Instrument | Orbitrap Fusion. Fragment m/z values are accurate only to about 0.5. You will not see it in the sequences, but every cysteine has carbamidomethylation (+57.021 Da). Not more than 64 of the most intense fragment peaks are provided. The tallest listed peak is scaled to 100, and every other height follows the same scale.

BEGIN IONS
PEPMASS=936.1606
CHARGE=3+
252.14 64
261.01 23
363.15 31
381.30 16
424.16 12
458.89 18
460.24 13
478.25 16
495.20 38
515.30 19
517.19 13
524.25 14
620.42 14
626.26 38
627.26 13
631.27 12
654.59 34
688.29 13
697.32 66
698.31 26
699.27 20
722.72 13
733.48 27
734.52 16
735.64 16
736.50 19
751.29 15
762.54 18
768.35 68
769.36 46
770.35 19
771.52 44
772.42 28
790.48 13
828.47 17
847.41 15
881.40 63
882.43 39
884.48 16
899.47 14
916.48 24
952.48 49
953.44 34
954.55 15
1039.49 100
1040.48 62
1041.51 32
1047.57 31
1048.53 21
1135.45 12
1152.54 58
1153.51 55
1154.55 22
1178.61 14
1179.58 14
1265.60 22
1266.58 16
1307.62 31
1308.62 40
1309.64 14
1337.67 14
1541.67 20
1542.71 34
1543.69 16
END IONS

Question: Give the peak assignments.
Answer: 252.14: y2 +PK[Label:13C(6)15N(2)], 381.30: y3 +E, 495.20: y4 +N, 626.26: y5 +M, 697.32: y6 +A, 768.35: y7 +A, 881.40: y8 +I, 952.48: y9 +A, 1039.49: y10 +S, 1152.54: y11 +L, 1265.60: y12 +I, 620.42: b6, 733.48: b7 +L, 790.48: b8 +G, 847.41: b9 +G, 424.16: b9++, 1047.57: b11 +SL, 524.25: b11++, 1178.61: b12 +M, 1307.62: b13 +E, 654.59: b13++, 735.64: b14++ +Y, 1541.67: b15 +A, 771.52: b15++, 884.48: b17++ +IL, 363.15: y3-H2O, 478.25: y4-NH3, 751.29: y7-NH3, 916.48: b10-H2O, 762.54: b15-H2O++, 627.26: y5 isotope, 698.31: y6 isotope, 734.52: b7 isotope, 882.43: y8 isotope, 953.44: y9 isotope, 1040.48: y10 isotope, 1048.53: b11 isotope, 1266.58: y12 isotope

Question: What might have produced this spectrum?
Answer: SGEK[Label:13C(6)15N(2)]PLLGGSLMEYAILSAIAAMNEPK[Label:13C(6)15N(2)], 99%

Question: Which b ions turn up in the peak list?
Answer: b6, b7, b8, b9, b11, b12, b13, b14, b15 and b17.